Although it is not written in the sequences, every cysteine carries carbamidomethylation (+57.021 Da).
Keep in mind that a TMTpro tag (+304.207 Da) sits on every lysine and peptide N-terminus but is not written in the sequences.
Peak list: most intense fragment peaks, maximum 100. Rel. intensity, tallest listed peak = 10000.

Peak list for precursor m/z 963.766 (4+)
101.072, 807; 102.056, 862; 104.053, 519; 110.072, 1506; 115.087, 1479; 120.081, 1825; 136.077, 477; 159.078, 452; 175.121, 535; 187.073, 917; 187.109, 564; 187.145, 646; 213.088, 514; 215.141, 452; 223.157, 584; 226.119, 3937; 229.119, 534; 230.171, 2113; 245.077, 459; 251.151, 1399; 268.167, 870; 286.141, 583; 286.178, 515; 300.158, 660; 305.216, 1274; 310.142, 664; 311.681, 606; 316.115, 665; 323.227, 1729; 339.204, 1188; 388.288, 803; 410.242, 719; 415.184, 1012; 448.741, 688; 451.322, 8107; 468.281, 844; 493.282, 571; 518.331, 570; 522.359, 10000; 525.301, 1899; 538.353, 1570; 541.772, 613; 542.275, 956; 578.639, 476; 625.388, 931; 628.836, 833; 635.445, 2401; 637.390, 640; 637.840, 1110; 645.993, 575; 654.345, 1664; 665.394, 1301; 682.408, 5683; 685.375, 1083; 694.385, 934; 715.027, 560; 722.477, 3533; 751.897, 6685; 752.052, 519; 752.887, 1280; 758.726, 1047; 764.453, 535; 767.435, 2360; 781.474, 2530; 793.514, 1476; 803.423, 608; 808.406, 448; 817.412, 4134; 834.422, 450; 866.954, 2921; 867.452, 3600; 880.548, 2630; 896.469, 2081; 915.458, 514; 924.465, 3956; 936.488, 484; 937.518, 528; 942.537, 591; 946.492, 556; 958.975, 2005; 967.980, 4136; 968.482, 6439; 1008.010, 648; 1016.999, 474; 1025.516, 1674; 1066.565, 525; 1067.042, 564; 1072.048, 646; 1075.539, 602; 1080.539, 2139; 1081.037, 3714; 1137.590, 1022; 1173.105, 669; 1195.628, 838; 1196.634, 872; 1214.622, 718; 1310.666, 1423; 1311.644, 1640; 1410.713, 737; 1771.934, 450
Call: HLSNVSSTGSIDMVDSPQLATLADEVSASLAK, probability 90%
Elemental formula: C152[13C]14H277N39[15N]4O58S; Matched intensity: 61%; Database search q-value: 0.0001; Protein's organism: Mus musculus
Marked peaks: 101.072 [immonium Q] | 102.056 [immonium E] | 104.053 [immonium M] | 110.072 [immonium H] | 159.078 [int. TG] | 187.073 [int. AD] | 187.109 [int. VS] | 187.145 [int. TL-CO] | 215.141 [int. TL] | 226.119 [int. PQ] | 229.119 [int. ID] | 245.077 [int. DE] | 268.167 [int. LAT-H2O] | 286.178 [int. LAT] | 300.158 [int. LAD] | 305.216 [whole tag] | 316.115 [int. ADE] | 339.204 [int. PQL] | 410.242 [int. PQLA] | 415.184 [int. ADEV] | 451.322 [y1] | 522.359 [y2] | 628.836 [b10-H2O 2+] | 635.445 [y3] | 637.840 [b10 2+] | 685.375 [b11-H2O 2+] | 694.385 [b11 2+] | 722.477 [y4] | 751.897 [b12 2+] | 793.514 [y5] | 803.423 [y29 4+] | 808.406 [b13-H2O 2+] | 817.412 [b13 2+] | 866.954 [b14 2+] | 867.452 [b14 2+ M+1] | 880.548 [y6] | 915.458 [b15-H2O 2+] | 924.465 [b15 2+] | 942.537 [b6] | 958.975 [b16-H2O 2+] | 967.980 [b16 2+] | 968.482 [b16 2+ M+1] | 1080.539 [b18 2+] | 1081.037 [b18 2+ M+1]
Looks chimeric with: YGELEEGIDVLDADGNLVGSSK, charge 3, m/z 963.51; its peaks: 525.301 [b2] | 538.353 [y2] | 625.388 [y3] | 654.345 [b3] | 682.408 [y4] | 767.435 [b4] | 781.474 [y5] | 896.469 [b5] | 1025.516 [b6] | 1195.628 [b8]

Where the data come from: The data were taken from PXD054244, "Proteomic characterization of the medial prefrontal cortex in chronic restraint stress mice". The origin of the sample is Mus musculus. Sample conditions: material: medial prefrontal cortex. The enzyme used for digestion was trypsin. Instrument for these spectra: Orbitrap Fusion Lumos.